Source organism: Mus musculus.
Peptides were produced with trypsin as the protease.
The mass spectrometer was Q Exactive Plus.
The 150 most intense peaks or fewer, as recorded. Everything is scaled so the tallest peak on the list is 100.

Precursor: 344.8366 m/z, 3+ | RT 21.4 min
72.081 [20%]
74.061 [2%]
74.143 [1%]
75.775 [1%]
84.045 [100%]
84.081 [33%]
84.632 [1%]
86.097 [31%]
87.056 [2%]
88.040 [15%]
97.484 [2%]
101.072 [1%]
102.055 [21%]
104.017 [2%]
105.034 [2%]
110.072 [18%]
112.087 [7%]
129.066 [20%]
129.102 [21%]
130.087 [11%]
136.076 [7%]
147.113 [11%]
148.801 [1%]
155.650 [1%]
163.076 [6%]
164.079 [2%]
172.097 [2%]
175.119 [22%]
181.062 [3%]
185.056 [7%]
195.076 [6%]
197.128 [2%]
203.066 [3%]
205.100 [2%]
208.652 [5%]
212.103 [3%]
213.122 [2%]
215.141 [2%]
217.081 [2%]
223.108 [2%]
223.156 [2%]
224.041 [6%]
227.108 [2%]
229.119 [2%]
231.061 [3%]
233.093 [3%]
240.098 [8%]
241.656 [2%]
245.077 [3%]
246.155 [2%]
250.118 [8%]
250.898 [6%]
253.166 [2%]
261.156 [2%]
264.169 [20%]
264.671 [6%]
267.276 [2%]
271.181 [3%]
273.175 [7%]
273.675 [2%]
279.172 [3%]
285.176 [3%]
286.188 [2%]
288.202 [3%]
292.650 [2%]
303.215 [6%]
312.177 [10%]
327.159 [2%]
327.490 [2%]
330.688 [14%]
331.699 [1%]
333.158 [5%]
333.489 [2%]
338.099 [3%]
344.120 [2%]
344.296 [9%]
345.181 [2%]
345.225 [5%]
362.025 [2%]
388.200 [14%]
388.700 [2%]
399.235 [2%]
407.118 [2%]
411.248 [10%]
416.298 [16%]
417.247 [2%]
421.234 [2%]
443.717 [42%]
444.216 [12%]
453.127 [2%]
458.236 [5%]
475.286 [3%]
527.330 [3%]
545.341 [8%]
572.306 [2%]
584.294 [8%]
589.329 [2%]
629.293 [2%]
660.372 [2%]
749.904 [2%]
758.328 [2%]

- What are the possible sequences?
  1. EQDDELRK (99%)

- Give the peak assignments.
  m/z 74.06: y1++
m/z 84.05: imm. E-H2O
m/z 84.08: imm. K-NH3
m/z 86.10: imm. L/I
m/z 88.04: imm. D
m/z 101.07: imm. Q
m/z 102.06: a1
m/z 112.09: imm. R-NH3
m/z 129.10: y1-H2O
m/z 130.09: y1-NH3
m/z 147.11: y1
m/z 208.65: y3++
m/z 240.10: b2-H2O
m/z 264.17: y4-H2O++
m/z 264.67: y4-H2O++ isotope
m/z 273.18: y4++
m/z 273.68: y4++ isotope
m/z 286.19: y2-NH3
m/z 303.22: y2
m/z 330.69: y5++
m/z 388.20: y6++
m/z 388.70: y6++ isotope
m/z 399.24: internal-ELR
m/z 416.30: y3
m/z 443.72: y7-NH3++
m/z 444.22: y7-NH3++ isotope
m/z 527.33: y4-H2O
m/z 545.34: y4
m/z 660.37: y5

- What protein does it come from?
  Plakophilin-3 (Pkp3, Q9QY23), residues 414 to 421.

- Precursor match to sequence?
  The m/z calculates to 344.8367, so the error is -0.4 ppm.